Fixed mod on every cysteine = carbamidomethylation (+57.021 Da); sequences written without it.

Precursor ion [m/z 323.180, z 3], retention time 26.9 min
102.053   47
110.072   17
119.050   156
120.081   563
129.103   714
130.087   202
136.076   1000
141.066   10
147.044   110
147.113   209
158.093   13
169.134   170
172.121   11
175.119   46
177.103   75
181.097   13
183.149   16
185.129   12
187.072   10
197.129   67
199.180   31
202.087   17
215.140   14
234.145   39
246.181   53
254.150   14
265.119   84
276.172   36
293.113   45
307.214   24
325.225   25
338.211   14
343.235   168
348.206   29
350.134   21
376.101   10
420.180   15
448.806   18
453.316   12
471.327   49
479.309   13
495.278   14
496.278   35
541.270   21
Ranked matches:
#1 YEGFKPVK (0.99)
Share of listed intensity explained: 82%; Cleavages seen: 6 of 7; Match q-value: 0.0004; Order not shown by the fragments: Y1-E2
Interpreted peaks:
136.08  imm Y
129.10  y1-H2O
120.08  imm F
147.11  y1
130.09  y1-NH3
169.13  int(PV-CO)
343.24  y3
265.12  a2
197.13  int(PV)
246.18  y2
471.33  y4
102.05  imm E
293.11  b2
276.17  int(FK)
325.23  y3-H2O
350.13  b3
338.21  y6^2
453.32  y4-H2O
172.12  y3^2
187.07  int(EG)

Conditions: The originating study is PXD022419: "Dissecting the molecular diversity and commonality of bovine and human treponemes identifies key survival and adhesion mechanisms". Experimental condition: organism: Treponema pedis; material: cell pellet. Protease used: trypsin. Instrument for these spectra: Q Exactive.